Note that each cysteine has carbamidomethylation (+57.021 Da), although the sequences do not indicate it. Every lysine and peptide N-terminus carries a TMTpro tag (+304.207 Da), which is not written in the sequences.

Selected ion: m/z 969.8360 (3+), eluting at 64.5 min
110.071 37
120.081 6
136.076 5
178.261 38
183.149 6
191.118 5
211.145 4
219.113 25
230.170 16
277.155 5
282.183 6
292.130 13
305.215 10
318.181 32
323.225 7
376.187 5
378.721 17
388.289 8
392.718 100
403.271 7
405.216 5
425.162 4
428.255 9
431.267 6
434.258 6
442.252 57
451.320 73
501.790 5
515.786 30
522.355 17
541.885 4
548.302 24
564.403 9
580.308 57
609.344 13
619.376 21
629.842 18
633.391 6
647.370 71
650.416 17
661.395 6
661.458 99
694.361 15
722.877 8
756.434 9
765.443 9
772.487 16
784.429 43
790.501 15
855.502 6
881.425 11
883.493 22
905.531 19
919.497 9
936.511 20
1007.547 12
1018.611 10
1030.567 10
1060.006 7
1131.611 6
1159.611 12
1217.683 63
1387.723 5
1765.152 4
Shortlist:
#1 ENVHVFEVEGNSDELDEPIK [0.99]
Molecular formula: C115[13C]14H201N27[15N]4O44
Calculated monoisotopic mass: 2906.4795 Da
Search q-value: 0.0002
Protein: Threonine synthase-like 2 (Thnsl2, Q80W22)
Taxon: Mus musculus
Precursor neutral mass: 2906.486 Da
Residues whose order the peaks leave open: N11-E14
Fragment matches: 110.071 = immonium H; 120.081 = immonium F; 183.149 = internal PI-CO; 211.145 = internal PI; 305.215 = cleaved tag; 376.187 = internal VFE; 392.718 = b4++; 434.258 = b1+; 442.252 = b5++; 451.320 = y1+; 515.786 = b6++; 548.302 = b2+; 564.403 = y2+; 580.308 = b7++; 619.376 = a3+; 629.842 = b8++; 647.370 = b3+; 661.458 = y3+; 694.361 = b9++; 722.877 = b10++; 756.434 = a4+; 772.487 = y4-H2O+; 784.429 = b4+; 790.501 = y4+; 855.502 = a5+; 883.493 = b5+; 905.531 = y5+; 1018.611 = y6+; 1030.567 = b6+; 1131.611 = a7+; 1159.611 = b7+; 1387.723 = b9+

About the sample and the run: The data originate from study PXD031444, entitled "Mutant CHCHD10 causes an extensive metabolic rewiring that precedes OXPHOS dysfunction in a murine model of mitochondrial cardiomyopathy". The sample was prepared from Mus musculus. Sample conditions: material: heart. Enzymatic digestion was performed using trypsin. Mass spectrometer Orbitrap Fusion Lumos, fragmentation HCD.